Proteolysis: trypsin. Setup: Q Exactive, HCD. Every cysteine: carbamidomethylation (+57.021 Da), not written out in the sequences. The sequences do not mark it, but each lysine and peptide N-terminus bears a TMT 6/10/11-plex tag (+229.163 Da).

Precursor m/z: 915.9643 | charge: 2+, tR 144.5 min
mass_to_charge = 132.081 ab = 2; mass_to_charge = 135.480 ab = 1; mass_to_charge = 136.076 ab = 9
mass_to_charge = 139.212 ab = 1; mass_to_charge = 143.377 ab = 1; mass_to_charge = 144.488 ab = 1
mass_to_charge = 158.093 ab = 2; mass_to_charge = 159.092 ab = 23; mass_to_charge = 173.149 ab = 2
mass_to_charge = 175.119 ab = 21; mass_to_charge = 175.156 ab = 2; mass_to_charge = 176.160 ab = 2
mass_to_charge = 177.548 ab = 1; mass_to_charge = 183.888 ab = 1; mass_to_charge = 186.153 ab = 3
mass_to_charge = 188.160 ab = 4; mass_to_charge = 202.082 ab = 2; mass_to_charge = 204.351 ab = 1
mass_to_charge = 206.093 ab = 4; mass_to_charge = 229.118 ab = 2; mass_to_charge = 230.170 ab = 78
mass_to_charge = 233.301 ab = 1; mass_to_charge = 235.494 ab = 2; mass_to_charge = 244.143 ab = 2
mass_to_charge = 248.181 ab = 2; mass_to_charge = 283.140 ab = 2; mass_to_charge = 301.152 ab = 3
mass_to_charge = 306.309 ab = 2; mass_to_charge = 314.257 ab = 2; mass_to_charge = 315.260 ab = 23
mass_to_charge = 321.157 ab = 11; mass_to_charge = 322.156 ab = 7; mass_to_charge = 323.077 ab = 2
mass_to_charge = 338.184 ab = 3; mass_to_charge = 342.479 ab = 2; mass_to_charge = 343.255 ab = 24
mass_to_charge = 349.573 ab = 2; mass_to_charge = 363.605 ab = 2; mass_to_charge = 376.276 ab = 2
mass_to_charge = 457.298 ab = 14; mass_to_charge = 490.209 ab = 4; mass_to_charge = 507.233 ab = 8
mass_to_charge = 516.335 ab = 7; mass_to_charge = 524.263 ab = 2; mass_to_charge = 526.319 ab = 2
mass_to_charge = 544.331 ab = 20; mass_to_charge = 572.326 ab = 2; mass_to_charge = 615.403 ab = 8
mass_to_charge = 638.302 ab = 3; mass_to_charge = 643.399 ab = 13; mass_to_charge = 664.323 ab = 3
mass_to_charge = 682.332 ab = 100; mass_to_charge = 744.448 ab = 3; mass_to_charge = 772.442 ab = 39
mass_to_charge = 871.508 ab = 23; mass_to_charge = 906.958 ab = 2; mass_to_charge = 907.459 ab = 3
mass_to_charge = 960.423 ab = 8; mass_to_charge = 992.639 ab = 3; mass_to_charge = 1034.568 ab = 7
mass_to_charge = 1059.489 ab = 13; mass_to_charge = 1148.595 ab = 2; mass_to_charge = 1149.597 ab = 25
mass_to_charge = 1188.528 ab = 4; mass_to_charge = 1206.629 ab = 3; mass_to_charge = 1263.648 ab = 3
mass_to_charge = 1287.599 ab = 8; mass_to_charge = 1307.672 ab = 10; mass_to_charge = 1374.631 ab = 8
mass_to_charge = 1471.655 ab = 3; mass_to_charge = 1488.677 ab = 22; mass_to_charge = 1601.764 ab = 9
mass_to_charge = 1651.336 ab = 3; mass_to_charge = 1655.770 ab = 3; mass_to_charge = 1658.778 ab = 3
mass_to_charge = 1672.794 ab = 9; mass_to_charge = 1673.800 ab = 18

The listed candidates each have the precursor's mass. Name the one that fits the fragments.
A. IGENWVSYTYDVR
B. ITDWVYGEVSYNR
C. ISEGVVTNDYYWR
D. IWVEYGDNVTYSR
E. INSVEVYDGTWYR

Best fit: E
b and y ion matches: 3 for A, 3 for B, 5 for C, 3 for D and 20 for E.

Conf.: 99%
Ions assigned: y5 at 682.332 | tag ion at 230.170 | b5 at 772.442 | b8 at 1149.597 | b1 at 343.255 | a1 at 315.260 | W immonium at 159.092 | b6 at 871.508 | y12 at 1488.677 | y1 at 175.119 | b3 at 544.331 | b2 at 457.298 | b4 at 643.399 | y8 at 1059.489 | y2-NH3 at 321.157 | b10 at 1307.672 | Y immonium at 136.076 | y11 at 1374.631 | y7 at 960.423 | a4 at 615.403 | y3-NH3 at 507.233 | y10 at 1287.599 | a3 at 516.335 | b7 at 1034.568 | y9 at 1188.528 | a5 at 744.448 | precursor-NH3(2+) at 907.459 | y12-NH3 at 1471.655 | int NSV at 301.152 | y2 at 338.184 | y5-H2O at 664.323 | b9 at 1206.629 | precursor-H2O(2+) at 906.958 | int NS at 202.082 | int VE at 229.118 | y3 at 524.263 | y1-NH3 at 158.093 | b3-H2O at 526.319 | int NSV-H2O at 283.140